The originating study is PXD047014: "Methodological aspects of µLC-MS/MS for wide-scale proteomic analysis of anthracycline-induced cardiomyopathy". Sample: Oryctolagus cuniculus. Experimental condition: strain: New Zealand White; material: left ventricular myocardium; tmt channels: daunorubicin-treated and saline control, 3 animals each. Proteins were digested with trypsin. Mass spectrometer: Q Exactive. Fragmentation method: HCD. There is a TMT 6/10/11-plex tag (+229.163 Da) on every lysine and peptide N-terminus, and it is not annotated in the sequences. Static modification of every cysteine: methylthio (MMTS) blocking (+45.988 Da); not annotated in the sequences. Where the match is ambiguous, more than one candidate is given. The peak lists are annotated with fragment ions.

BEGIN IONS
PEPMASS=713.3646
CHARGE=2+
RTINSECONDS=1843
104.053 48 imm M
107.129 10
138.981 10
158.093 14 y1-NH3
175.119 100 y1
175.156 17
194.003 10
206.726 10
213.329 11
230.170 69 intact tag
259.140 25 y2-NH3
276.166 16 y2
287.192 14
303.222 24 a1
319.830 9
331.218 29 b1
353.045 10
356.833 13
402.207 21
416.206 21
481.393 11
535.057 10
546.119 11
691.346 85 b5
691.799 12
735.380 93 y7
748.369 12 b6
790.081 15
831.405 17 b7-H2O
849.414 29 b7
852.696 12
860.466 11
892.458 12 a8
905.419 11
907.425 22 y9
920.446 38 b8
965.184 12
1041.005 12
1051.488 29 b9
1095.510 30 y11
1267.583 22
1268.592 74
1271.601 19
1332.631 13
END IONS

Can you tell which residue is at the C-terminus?
R = arginine.

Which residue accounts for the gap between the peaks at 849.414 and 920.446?
The step is 71.032; alanine (A) has residue mass 71.037 and matches it.

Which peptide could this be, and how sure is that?
#1 TSTGDGTAMVTR: 99%